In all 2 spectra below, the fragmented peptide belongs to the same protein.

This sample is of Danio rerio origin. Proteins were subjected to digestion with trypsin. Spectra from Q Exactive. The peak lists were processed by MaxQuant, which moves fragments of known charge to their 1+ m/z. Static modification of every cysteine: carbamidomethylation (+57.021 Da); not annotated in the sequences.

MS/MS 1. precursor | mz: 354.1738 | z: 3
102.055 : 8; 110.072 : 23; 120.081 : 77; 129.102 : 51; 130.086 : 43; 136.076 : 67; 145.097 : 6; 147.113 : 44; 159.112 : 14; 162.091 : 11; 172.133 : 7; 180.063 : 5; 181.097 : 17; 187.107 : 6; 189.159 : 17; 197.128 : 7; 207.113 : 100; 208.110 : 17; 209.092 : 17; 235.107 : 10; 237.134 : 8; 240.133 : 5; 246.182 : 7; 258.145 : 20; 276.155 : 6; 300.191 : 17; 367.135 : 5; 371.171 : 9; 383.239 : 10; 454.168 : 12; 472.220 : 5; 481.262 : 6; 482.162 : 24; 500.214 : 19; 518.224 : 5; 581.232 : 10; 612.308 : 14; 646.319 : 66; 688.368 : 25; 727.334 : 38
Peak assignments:
y1: 147.113
y2: 246.182
y3: 383.239
y5: 612.308
y6: 727.334
b2: 187.107
y1-H2O: 129.102
y1-NH3: 130.086
y8-H2O^2: 472.220
a2: 159.112
internal NDH: 367.135
internal DNDH: 482.162
imm. H: 110.072
imm. F: 120.081
Sequence: VSFDNDHVK
Conf.: 0.99

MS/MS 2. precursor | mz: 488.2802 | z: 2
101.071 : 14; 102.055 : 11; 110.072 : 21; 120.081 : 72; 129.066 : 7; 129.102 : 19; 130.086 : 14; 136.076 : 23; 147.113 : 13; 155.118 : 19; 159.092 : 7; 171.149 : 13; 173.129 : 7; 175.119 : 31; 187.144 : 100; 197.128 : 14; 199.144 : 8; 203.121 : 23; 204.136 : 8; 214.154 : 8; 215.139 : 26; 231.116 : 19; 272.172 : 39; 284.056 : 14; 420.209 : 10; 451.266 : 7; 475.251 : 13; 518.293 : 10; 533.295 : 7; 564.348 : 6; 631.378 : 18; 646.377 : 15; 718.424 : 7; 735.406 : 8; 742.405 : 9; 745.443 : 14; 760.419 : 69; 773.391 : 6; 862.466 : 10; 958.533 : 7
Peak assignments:
y1: 147.113
y2: 204.136
y4: 420.209
y5: 533.295
y6: 646.377
y7: 745.443
b2: 231.116
y1-H2O: 129.102
y1-NH3: 130.086
a2: 203.121
Sequence: VMVLITDGK
Conf.: 0.99

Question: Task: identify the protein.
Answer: Collagen alpha-1(XII) chain (col12a1a, A0AB32TBL0).